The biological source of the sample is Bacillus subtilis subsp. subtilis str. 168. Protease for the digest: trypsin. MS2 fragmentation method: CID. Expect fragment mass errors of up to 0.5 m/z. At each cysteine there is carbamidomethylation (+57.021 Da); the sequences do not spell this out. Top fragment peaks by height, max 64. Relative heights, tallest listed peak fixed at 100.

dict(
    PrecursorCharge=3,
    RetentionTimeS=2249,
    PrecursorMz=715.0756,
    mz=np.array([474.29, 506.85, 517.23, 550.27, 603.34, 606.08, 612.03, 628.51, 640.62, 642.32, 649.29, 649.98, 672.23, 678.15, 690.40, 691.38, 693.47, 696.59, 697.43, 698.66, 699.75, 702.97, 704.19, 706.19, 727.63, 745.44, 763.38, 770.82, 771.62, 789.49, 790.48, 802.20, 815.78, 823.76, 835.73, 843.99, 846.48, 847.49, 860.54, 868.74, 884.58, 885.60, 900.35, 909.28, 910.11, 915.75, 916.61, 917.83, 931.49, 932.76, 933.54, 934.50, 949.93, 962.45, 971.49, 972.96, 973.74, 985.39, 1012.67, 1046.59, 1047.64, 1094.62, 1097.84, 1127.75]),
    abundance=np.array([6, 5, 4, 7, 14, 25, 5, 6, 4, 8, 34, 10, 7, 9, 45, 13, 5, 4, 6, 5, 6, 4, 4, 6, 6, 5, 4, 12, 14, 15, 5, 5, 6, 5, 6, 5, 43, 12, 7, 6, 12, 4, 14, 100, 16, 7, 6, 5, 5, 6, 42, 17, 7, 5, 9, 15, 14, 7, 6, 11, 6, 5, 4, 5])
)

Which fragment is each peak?
ion	m/z
y4	474.29
y5	603.34
y6	690.40
y7	789.49
y8	846.48
y9	933.54
y10	1046.59
y16^2+	860.54
y17^2+	909.28
y18^2+	972.96
b10	1097.84
b11^2+	606.08
b13^2+	678.15
b14^2+	727.63
b15^2+	770.82
y18^3+ or b12^2+	649.29
b17^2+ or y17-H2O^2+	900.35
y6 iso1	691.38
y7 iso1	790.48
y8 iso1	847.49
y9 iso1	934.50
y10 iso1	1047.64

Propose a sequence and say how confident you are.
VVKPGKVLFEISGVSEEVAR [high]

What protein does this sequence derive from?
Large ribosomal subunit protein uL16 (rplP, P14577), residues 96 to 115.